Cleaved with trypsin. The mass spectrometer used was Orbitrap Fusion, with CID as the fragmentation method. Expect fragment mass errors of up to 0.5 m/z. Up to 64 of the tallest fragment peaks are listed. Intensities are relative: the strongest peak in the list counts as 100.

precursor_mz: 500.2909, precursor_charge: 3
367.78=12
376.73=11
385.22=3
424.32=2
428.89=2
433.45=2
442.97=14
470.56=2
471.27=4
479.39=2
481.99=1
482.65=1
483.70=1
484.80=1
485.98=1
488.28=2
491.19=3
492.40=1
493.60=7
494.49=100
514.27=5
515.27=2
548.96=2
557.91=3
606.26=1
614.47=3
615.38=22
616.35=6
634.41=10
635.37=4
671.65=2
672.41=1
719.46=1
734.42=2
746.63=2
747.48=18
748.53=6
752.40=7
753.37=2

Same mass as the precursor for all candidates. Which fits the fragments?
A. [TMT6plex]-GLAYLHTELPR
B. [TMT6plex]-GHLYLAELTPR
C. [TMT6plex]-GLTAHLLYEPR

The answer is A.

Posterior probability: 99%
Fragment ions: y6-H2O 2+ (367.78); y6 2+ (376.73); y3 (385.22); b6 2+ (442.97); b3 (471.27); p-H2O 3+ (494.49); y4 (514.27); y4 isotope (515.27); b8 2+ (557.91); b9 2+ (614.47); y5 (615.38); b4 (634.41); b4 isotope (635.37); b5 (747.48); b5 isotope (748.53); y6 (752.40); y6 isotope (753.37)